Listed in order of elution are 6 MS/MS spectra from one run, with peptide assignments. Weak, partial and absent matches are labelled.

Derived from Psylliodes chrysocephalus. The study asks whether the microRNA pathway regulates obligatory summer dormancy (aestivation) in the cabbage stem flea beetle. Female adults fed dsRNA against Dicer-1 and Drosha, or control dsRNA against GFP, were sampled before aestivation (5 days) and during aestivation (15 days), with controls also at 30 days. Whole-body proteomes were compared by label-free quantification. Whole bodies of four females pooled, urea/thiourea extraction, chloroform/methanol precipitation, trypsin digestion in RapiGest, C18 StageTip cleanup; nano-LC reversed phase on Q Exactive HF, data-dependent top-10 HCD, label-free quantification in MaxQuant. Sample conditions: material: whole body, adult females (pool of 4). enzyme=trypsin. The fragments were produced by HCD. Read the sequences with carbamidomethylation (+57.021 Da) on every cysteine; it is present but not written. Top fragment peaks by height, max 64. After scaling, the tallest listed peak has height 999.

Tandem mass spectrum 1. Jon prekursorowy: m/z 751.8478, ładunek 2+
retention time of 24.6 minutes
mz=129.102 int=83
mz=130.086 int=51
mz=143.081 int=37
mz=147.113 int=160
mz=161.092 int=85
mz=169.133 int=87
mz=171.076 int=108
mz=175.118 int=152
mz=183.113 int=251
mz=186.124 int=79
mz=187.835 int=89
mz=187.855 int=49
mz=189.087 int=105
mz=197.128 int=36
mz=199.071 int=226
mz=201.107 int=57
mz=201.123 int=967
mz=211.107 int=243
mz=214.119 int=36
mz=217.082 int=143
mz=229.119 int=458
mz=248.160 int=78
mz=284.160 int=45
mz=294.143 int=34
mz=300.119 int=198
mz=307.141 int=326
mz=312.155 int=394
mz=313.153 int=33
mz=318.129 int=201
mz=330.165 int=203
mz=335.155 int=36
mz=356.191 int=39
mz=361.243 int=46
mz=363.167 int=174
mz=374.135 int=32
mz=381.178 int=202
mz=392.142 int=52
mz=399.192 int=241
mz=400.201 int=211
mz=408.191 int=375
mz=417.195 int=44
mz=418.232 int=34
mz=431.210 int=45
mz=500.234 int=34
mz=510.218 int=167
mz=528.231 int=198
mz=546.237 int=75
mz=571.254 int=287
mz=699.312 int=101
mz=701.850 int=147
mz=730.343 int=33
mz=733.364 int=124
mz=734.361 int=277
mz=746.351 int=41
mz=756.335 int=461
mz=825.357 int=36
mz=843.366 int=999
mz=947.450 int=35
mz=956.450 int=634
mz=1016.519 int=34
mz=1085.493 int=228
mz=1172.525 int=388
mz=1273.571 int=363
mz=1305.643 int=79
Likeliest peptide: EVTSELSGQYTCK picked at isotope +1
Probability correct: 99%
Modifications: only the fixed ones | Source protein: Obscurin (PSYICH_LOCUS8494, A0A9P0GFX6) | Order taken from the database: E1-V2
Marked peaks: y1-H2O (129.102); y1-NH3 (130.086); y1 (147.113); internal TS-CO (161.092); internal TS-H2O (171.076); internal TS (189.087); internal SE-H2O (199.071); a2 (201.123); b2-H2O (211.107); internal SE (217.082); b2 (229.119); internal TSE-H2O (300.119); y2 (307.141); b3-H2O (312.155); internal TSE (318.129); b3 (330.165); b4-H2O (399.192); y3 (408.191); b4 (417.195); internal TSEL (431.210); b5-H2O (528.231); b5 (546.237); y4 (571.254); y5 (699.312); b7 (746.351); y6 (756.335); y7-H2O (825.357); y7 (843.366); y8 (956.450); y9 (1085.493); y10 (1172.525); y11 (1273.571)

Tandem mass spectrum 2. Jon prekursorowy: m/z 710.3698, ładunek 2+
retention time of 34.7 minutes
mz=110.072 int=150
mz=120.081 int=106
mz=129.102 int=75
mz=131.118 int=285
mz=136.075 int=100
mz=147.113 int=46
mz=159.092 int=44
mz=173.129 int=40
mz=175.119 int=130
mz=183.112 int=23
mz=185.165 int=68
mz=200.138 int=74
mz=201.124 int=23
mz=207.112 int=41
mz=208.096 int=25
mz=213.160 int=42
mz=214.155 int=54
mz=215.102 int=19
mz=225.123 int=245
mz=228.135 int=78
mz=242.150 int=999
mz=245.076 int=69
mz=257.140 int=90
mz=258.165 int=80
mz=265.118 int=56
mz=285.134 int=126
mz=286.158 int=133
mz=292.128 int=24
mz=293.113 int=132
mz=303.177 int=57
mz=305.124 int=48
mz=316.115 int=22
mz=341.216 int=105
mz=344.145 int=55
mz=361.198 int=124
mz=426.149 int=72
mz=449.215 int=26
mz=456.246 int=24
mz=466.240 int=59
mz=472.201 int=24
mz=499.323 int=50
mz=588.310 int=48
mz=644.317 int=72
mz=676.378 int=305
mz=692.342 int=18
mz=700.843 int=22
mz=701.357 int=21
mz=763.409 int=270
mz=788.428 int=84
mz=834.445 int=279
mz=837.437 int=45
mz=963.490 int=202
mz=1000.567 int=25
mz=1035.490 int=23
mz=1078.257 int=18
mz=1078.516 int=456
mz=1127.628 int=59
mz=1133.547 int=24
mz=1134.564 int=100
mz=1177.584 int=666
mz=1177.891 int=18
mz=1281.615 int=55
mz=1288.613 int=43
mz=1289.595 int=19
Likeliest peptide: IQVDEASPLYQR picked at isotope +1
Probability correct: 99%
Modifications: none | Source protein: Glucosidase II subunit alpha (PSYICH_LOCUS15423, A0A9P0GMK9) | Order taken from the database: I1-Q2, P8-L9
Marked peaks: Y immonium (136.075); y1 (175.119); internal QV-CO (200.138); a2 (214.155); internal VD (215.102); b2-NH3 (225.123); internal QV (228.135); b2 (242.150); internal DE (245.076); internal YQ (292.128); y2 (303.177); internal DEA (316.115); b3 (341.216); internal VDE (344.145); y3-NH3 (449.215); b4 (456.246); y3 (466.240); internal QVDE (472.201); y11-H2O++ (644.317); y5 (676.378); precursor-NH3++ (701.357); y6 (763.409); y7 (834.445); y8 (963.490); y9 (1078.516); y10 (1177.584); y11-NH3 (1288.613)

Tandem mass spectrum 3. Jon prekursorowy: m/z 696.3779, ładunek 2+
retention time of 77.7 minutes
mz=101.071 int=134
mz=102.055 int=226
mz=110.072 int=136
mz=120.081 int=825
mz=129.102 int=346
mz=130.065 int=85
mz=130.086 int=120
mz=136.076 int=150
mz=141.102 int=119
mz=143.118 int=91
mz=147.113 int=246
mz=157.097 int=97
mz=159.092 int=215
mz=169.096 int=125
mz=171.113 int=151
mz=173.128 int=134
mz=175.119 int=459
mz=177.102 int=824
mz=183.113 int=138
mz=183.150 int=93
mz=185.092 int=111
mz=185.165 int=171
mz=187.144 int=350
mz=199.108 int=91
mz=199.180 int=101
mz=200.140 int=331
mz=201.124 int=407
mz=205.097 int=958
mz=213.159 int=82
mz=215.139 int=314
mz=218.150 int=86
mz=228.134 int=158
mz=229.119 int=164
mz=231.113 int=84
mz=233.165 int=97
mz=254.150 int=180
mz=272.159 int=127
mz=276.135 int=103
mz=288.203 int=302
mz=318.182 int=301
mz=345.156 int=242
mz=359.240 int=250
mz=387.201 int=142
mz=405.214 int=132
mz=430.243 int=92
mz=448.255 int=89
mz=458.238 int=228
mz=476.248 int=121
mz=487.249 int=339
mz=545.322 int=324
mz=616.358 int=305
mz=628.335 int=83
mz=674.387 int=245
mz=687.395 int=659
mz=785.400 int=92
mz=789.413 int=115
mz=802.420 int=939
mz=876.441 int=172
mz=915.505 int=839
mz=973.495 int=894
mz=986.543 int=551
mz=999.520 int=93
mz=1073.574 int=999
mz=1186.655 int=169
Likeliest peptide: GFLSALDAAWAIR picked at isotope +1
Probability correct: 99%
Modifications: none | Source protein: F-actin monooxygenase (PSYICH_LOCUS3089, A0A9P0G9X8) | Order taken from the database: G1-F2
Marked peaks: F immonium (120.081); W immonium (159.092); internal LS-CO (173.128); y1 (175.119); a2 (177.102); internal LS-H2O (183.113); internal LS (201.124); b2 (205.097); internal LD (229.119); internal LSA-H2O (254.150); internal LSA (272.159); y2 (288.203); b3 (318.182); y3 (359.240); b4-H2O (387.201); b4 (405.214); a5 (448.255); b5-H2O (458.238); b5 (476.248); y4 (545.322); y5 (616.358); y6 (687.395); y7-NH3 (785.400); y7 (802.420); y8 (915.505); y9 (986.543); y10 (1073.574); y11 (1186.655)

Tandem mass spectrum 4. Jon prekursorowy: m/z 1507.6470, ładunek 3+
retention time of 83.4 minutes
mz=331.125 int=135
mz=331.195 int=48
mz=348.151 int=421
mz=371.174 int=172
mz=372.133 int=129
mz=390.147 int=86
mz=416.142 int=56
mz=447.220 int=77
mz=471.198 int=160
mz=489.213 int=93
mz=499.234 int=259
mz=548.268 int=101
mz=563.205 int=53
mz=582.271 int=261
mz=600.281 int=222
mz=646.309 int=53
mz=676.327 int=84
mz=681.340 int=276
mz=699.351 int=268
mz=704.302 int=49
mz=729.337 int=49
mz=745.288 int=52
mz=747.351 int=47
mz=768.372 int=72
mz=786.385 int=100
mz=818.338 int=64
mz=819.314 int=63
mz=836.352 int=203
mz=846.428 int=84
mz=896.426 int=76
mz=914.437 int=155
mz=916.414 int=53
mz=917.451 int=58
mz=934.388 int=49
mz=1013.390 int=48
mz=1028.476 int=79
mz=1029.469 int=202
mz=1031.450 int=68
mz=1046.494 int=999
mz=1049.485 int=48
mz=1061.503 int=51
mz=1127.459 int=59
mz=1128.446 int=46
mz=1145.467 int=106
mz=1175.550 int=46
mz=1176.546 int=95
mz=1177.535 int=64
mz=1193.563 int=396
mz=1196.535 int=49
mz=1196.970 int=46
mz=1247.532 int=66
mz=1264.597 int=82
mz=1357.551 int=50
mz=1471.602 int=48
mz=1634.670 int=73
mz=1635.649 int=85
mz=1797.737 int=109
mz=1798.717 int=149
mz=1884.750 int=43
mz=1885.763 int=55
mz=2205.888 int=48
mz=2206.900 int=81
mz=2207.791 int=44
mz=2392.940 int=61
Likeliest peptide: DGNEFCIATHPDNYYSTGYWTATDCNSLAFPICQTVSQN picked at isotope +3
Probability correct: 85%
Modifications: only the fixed ones | Source protein: C-type lectin domain-containing protein (PSYICH_LOCUS7858, A0A9P0CV04) | Order taken from the database: D1-E4, C6-H10, P11-D12, Y15-S16, T17-Y19, W20-L28, P31-I32, S37-N39
Marked peaks: y3-NH3 (331.125); y3 (348.151); internal PIC (371.174); internal CQT-H2O (372.133); internal CQT (390.147); b4 (416.142); y4 (447.220); internal CQTV (489.213); internal PICQ (499.234); y5 (548.268); b5 (563.205); internal PICQT (600.281); y6 (676.327); internal PICQTV (699.351); y7 (836.352); y9-H2O (1028.476); y9-NH3 (1029.469); y9 (1046.494); b10-H2O (1127.459); b10-NH3 (1128.446); b10 (1145.467); y10-H2O (1175.550); y10-NH3 (1176.546); y10 (1193.563); y11 (1264.597); b12 (1357.551); b13 (1471.602); b14 (1634.670); b16 (1884.750); b16 isotope (1885.763); b19 (2205.888); b19 isotope (2206.900)

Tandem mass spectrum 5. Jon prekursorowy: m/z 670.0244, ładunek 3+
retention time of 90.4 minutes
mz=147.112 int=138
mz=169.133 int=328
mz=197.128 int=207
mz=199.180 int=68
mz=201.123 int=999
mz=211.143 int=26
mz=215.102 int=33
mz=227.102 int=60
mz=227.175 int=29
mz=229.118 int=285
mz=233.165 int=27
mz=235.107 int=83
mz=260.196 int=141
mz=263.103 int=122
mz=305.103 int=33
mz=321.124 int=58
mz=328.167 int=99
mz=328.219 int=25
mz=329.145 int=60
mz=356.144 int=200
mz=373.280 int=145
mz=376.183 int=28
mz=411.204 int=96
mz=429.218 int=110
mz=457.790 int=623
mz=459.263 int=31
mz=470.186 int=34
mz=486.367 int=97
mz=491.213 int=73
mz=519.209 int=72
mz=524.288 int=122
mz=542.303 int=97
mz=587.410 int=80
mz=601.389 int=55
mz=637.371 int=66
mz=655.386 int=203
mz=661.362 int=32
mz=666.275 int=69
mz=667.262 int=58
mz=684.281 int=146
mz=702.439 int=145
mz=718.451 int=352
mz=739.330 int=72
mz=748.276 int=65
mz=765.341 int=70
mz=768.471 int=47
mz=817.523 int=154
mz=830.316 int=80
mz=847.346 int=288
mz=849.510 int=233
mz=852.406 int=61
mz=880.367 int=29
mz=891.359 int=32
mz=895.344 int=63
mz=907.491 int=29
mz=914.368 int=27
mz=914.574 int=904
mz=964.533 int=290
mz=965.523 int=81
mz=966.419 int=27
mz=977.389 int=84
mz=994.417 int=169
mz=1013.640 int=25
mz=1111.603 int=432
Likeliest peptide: VDNPEEYFVPVMTILLK picked at isotope +1
Probability correct: 99%
Modifications: none | Source protein: Transportin-1 (PSYICH_LOCUS1826, A0A9P0G5B1) | Order taken from the database: V1-D2, P4-E6
Marked peaks: y1 (147.112); internal VP-CO (169.133); internal VP (197.128); internal IL-CO (199.180); b2 (215.102); internal PE (227.102); internal IL (227.175); y2 (260.196); internal PVM (328.167); b3 (329.145); internal PEE (356.144); y3 (373.280); internal PVMT (429.218); y8++ (457.790); internal MTIL (459.263); internal NPEE (470.186); y4 (486.367); internal PEEY (519.209); internal PVMTI (542.303); y5 (587.410); internal PVMTIL (655.386); b6-H2O (666.275); b6-NH3 (667.262); b6 (684.281); y6 (718.451); internal PEEYFV (765.341); y7 (817.523); b7-NH3 (830.316); b7 (847.346); y8 (914.574); a8 (966.419); b8-NH3 (977.389); b8 (994.417); y9 (1013.640)

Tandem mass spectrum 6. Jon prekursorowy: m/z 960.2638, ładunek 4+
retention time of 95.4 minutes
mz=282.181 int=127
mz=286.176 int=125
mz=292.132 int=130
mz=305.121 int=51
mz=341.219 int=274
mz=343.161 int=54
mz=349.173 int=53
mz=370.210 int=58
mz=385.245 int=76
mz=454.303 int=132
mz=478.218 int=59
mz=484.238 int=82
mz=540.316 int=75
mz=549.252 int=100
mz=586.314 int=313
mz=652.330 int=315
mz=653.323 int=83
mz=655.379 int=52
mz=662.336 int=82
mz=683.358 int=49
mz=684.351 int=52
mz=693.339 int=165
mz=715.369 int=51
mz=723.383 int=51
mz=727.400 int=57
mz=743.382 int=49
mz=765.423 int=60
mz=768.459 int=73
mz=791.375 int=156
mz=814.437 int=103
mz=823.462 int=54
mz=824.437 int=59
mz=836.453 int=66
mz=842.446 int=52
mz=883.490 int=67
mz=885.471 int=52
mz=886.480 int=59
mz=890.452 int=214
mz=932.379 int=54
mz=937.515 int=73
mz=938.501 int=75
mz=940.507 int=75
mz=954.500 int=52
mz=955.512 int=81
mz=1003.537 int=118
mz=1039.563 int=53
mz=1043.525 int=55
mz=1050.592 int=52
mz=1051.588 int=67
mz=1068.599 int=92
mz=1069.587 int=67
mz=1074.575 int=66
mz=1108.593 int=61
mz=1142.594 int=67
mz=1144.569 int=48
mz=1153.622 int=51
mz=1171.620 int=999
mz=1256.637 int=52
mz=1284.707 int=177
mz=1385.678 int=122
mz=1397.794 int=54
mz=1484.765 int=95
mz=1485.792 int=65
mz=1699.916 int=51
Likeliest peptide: LNIISNLDCVNEVIGIQQLSQSLLPAIVELAEDSK picked at isotope +2
Probability correct: 80%
Competing matches: LNIISNLDCVNEVIGIQ[+0.9840]QLSQSLLPAIVELAEDSK picked at isotope +1 (confidence 5%); LNIISNLDCVNEVIGIQQ[+0.9840]LSQSLLPAIVELAEDSK picked at isotope +1 (confidence 5%)
Source protein: Protein phosphatase PP2A regulatory subunit A (PSYICH_LOCUS15437, A0A9P0D5U4)
Marked peaks for the leading candidate: internal LPA (282.181); b3 (341.219); internal NLD (343.161); y3 (349.173); internal IQQ (370.210); b4 (454.303); y4 (478.218); y5 (549.252); y11++ (586.314); b6 (655.379); y6 (662.336); b7 (768.459); y7 (791.375); b8 (883.490); y8 (890.452); precursor-NH3++++ (955.512); y9 (1003.537); b9 (1043.525); y10 (1074.575); b10 (1142.594); y11-H2O (1153.622); y11 (1171.620); b11 (1256.637); y12 (1284.707); b12 (1385.678); y13 (1397.794); b13 (1484.765); y16 (1699.916)